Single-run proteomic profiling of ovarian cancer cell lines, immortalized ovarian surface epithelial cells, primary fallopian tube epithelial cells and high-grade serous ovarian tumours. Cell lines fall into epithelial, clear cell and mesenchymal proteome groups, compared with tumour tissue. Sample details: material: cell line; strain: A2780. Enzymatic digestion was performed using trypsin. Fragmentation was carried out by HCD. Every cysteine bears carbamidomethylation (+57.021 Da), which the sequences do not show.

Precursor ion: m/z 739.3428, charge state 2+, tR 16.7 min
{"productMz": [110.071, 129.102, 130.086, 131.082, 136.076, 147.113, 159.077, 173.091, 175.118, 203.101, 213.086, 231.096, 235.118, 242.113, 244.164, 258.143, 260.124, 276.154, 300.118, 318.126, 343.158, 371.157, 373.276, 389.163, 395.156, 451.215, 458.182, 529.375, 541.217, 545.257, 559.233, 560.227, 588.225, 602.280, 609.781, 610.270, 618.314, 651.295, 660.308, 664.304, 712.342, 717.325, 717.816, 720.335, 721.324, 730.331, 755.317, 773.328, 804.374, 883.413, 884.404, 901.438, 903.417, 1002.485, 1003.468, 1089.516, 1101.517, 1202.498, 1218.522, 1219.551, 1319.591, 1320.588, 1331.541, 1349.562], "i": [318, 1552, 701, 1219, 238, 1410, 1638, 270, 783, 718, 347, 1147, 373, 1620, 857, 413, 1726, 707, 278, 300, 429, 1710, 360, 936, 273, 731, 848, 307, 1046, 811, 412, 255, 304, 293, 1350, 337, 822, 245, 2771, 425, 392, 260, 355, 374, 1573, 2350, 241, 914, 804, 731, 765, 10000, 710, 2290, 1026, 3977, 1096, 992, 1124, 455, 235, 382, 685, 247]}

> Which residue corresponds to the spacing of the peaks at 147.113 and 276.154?
Gap of 129.041 observed, consistent with residue mass 129.043 for glutamate (E).

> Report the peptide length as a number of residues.
It contains 14 residues.

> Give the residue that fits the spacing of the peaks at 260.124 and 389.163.
For a gap of 129.039, the match is glutamate (E), with residue mass 129.043.

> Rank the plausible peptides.
SATESTPGERGEEK
Confidence in the match: confident

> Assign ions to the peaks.
129.102 [y1-H2O], 130.086 [y1-NH3], 131.082 [a2], 147.113 [y1], 159.077 [b2], 173.091 [AT internal], 203.101 [TE-CO internal], 213.086 [TE-H2O internal], 231.096 [TE internal], 242.113 [b3-H2O], 258.143 [y2-H2O], 260.124 [b3], 276.154 [y2], 300.118 [TES-H2O internal], 318.126 [TES internal], 343.158 [STPG internal], 371.157 [b4-H2O], 389.163 [b4], 451.215 [y8++], 458.182 [b5-H2O], 545.257 [y10++], 559.233 [b6-H2O], 609.781 [y11++], 618.314 [y5], 651.295 [y12-H2O++], 660.308 [y12++], 730.331 [precursor-H2O++], 804.374 [y7], 883.413 [y8-H2O], 884.404 [y8-NH3], 901.438 [y8], 1002.485 [y9], 1089.516 [y10], 1319.591 [y12]